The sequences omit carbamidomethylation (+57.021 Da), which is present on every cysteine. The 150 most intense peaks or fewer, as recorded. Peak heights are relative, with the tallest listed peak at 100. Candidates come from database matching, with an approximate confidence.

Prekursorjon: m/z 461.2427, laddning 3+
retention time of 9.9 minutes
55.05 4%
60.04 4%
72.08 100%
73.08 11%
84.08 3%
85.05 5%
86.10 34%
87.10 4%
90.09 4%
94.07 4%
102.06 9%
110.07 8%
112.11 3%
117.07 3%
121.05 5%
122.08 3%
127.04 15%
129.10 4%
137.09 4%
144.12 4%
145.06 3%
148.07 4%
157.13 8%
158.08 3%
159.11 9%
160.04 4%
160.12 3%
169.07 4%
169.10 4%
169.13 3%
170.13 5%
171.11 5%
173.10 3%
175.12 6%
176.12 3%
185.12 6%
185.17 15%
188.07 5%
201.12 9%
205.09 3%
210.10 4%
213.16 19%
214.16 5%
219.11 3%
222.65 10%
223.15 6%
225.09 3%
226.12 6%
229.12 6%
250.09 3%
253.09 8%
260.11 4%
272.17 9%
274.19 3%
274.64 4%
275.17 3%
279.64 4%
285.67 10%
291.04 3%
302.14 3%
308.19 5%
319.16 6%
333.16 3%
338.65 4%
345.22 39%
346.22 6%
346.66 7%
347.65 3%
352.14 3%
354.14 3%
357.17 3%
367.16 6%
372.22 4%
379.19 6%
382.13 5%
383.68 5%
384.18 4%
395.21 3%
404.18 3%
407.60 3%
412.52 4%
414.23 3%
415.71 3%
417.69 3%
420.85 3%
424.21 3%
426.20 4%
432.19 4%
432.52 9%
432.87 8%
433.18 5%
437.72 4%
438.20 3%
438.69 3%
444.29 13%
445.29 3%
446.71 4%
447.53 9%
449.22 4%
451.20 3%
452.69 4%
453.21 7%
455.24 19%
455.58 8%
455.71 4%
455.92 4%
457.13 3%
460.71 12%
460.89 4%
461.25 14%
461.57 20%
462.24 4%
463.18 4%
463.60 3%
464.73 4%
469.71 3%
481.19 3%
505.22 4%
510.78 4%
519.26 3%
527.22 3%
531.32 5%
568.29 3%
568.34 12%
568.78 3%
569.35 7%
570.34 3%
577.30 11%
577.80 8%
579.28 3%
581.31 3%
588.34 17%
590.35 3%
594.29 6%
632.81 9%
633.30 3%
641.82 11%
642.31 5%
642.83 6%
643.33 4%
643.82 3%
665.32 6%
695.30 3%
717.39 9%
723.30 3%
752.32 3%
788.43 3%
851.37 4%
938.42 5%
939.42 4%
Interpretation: VEDHIAEGSVAVR - 99%
Mods: none
Chemical formula: C58H96N18O21
Mass error: +4.7 ppm
Matched intensity: 44%
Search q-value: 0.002
Precursor neutral mass: 1380.706 Da
Marked peaks:
72.08	immonium V
345.22	y3
86.10	immonium L/I
455.24	p-H2O(3+)
588.34	y6
444.29	y4
641.82	y12(2+)
577.30	y11(2+)
73.08	immonium V M+1
285.67	y6-H2O(2+)
222.65	y4(2+)
201.12	a2
102.06	immonium E
717.39	y7
632.81	y12-H2O(2+)
577.80	y11(2+) M+1
110.07	immonium H
223.15	y4(2+) M+1
346.22	y3 M+1
665.32	b6
175.12	y1
229.12	b2
594.29	b5
382.13	int EDH
171.11	int VA
938.42	b9
531.32	y5
939.42	b9 M+1
510.78	y10-H2O(2+)
426.20	b8(2+)
60.04	immonium S
851.37	b8
469.71	b9(2+)
568.29	y11-H2O(2+)
788.43	y8
633.30	y12-NH3(2+)
481.19	b4
274.19	y2
568.78	y11-H2O(2+) M+1
445.29	y4 M+1

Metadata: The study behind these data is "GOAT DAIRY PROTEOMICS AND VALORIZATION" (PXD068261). Material from Capra hircus was analysed. The sample: strain: Murciano-Granadina; material: mature milk whey; time: full lactation; method: reversed-phase LC-MS/MS, positive mode, Q-TOF. Proteins were subjected to digestion with trypsin.